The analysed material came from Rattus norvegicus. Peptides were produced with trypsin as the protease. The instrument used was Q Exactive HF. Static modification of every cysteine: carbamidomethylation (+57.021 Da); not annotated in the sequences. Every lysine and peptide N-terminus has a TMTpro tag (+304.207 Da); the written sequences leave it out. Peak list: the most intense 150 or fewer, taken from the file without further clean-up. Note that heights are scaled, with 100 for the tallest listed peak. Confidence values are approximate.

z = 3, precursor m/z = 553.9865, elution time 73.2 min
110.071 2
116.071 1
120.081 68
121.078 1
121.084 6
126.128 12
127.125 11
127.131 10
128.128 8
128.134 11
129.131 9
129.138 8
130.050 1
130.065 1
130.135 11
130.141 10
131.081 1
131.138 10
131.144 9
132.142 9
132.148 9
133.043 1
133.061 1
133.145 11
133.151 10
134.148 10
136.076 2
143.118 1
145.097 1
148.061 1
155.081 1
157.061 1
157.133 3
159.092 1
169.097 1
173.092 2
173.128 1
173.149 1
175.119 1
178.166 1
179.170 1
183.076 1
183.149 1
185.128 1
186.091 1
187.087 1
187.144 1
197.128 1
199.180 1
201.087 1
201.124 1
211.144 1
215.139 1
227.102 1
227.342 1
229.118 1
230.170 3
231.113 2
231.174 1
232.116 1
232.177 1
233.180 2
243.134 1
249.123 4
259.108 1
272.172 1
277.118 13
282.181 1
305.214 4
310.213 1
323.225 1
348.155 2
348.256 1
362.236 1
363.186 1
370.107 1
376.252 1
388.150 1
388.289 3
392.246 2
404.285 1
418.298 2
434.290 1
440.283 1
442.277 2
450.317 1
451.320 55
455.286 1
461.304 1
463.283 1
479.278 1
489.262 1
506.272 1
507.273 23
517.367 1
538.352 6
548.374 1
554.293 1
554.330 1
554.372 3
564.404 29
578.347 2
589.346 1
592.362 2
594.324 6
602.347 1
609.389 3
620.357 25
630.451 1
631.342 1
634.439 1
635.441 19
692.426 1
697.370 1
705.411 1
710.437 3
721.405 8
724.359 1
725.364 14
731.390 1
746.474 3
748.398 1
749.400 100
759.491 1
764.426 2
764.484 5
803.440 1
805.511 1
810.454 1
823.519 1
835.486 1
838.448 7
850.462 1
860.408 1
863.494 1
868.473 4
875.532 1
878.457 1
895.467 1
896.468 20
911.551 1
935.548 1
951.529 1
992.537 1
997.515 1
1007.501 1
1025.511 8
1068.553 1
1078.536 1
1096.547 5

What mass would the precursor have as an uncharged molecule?
Multiplying (m/z − 1.00728) by 3 gives a neutral mass of 1658.938 Da.

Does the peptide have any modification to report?
No, nothing to report.

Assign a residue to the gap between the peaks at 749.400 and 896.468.
With a residue mass of 147.068, phenylalanine (F) matches the gap of 147.068.

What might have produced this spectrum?
SDLEFEALK
Chance of being right: 0.99
Alternative assignments: none

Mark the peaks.
749.400 b4; 120.081 Imm-F; 451.320 y1; 564.404 y2; 620.357 b3; 507.273 b2; 896.468 b5; 635.441 y3; 277.118 int(EF); 126.128 tag reporter; 133.145 tag reporter; 127.125 tag reporter; 130.135 tag reporter; 128.134 tag reporter; 133.151 tag reporter; 134.148 tag reporter; 127.131 tag reporter; 130.141 tag reporter; 131.138 tag reporter; 131.144 tag reporter; 132.148 tag reporter; 129.131 tag reporter; 132.142 tag reporter; 1025.511 b6; 721.405 a4; 128.128 tag reporter; 129.138 tag reporter; 121.084 Imm-F M+1; 764.484 y4; 1096.547 b7; 305.214 tag ion; 249.123 int(EF-CO); 868.473 a5; 157.133 int(AL-CO); 746.474 y4-H2O; 592.362 a3; 392.246 b1; 348.155 int(FEA); 173.092 int(EA-CO); 911.551 y5; 731.390 b4-H2O; 259.108 int(EF-H2O); 201.087 int(EA); 997.515 a6; 878.457 b5-H2O; 602.347 b3-H2O; 185.128 int(AL); 243.134 int(LE); 434.290 y1-NH3; 215.139 int(LE-CO); 183.076 int(EA-H2O); 201.124 int(DL-CO); 489.262 b2-H2O; 1007.501 b6-H2O; 229.118 int(DL); 1068.553 a7; 479.278 a2; 1078.536 b7-H2O

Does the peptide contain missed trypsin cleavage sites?
None were missed.

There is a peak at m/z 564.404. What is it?
m/z 564.404 corresponds to y2, i.e. the last 2 residues (LK), charge 1+.

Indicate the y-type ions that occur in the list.
y1, y2, y3, y4 and y5.